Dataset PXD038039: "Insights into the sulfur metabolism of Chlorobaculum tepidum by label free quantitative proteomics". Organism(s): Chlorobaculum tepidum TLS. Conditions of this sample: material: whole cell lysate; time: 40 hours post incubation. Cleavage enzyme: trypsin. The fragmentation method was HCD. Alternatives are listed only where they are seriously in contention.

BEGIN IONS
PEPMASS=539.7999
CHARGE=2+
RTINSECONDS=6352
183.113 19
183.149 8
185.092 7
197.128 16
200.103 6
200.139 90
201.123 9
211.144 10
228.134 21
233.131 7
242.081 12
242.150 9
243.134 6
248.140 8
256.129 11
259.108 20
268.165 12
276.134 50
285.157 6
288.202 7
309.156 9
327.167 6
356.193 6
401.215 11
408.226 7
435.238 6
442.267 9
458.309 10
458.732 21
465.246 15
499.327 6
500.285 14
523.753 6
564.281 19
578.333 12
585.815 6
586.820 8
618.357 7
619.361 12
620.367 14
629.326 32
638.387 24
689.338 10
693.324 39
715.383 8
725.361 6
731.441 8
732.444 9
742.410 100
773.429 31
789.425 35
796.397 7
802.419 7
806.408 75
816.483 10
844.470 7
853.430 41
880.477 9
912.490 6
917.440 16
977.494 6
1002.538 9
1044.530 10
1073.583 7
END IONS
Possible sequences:
1) SLM[Oxidation]ISVSGIR (good, 90%)
Modified residues: oxidation on M3
Monoisotopic mass: 1077.5852 Da
Mass error: +0.0 ppm
Intensity explained: 8%
Cleavages seen: 4 of 9
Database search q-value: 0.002
From protein: Phosphoglucomutase/phosphomannomutase family protein (CT0260, Q8KFR2)
Taxon: Chlorobaculum tepidum
Stretches of unproven order: S1-L2, S5-G8, I9-R10
Marked peaks:
629.326 → b6-H2O+
183.113 → b2-H2O+
201.123 → b2+
731.441 → y7+
288.202 → y2+
618.357 → y6+
Likely also present: NLGAM[Oxidation]LGNFK (2+), giving b2+ 228.134, b3+ 285.157, b4+ 356.193, y3+ 408.226, y4+ 465.246, y5+ 578.333, y6+ 725.361, y7+ 796.397, y8+ 853.430